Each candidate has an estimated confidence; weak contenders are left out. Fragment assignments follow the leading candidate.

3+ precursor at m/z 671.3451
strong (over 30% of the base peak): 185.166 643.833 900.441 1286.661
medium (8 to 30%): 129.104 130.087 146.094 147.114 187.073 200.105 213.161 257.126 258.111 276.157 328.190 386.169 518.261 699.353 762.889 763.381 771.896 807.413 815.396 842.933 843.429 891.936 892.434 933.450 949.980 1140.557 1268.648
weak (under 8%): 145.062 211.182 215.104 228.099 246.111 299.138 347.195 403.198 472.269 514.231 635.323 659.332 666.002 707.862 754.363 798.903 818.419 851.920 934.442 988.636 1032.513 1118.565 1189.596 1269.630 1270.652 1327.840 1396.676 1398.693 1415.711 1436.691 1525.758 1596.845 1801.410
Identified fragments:
- y1, 147.114
- y2, 276.157
- y3, 347.195
- y5, 518.261
- y8, 815.396
- y10, 1118.565
- y11, 1189.596
- y12, 1286.661
- y12++, 643.833
- y13++, 707.862
- y14++, 771.896
- y15++, 807.413
- y16++, 842.933
- y17++, 900.441
- y18++, 949.980
- b2, 213.161
- b3, 328.190
- y1-H2O, 129.104
- y1-NH3, 130.087
- y12-H2O, 1268.648
- y12-NH3, 1269.630
- y12-NH3++, 635.323
- y13-NH3++, 699.353
- y14-NH3, 1525.758
- y14-H2O++, 762.889
- y14-NH3++, 763.381
- y15-NH3++, 798.903
- y17-NH3++, 891.936
- a2, 185.166
- int DA, 187.073
- int AQ, 200.105
- int VD, 215.104
- int QQ, 257.126
- int DAA, 258.111
- int DAAQ, 386.169
- int PAFR, 472.269
- y16++ M+1, 843.429
- y17-NH3++ M+1, 892.434
Candidates, best first: {"LVDAAQQPAFRPAENGAEK": "99%"}
Elemental formula: C87H138N26O29
Calculated mass: 2011.0123 Da
Precursor error: +0.6 ppm
Share of listed intensity explained: 80%
Backbone bonds with an ion: 14 of 18
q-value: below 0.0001
Precursor neutral mass: 2011.013 Da
Residues the ladder does not order: F10-R11, P12-E14, N15-G16

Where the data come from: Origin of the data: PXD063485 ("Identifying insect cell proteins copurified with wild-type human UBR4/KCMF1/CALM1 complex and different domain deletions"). Material from Trichoplusia ni was analysed. Protease used: trypsin. MS instrument: Orbitrap Exploris 480 | fragmentation: HCD.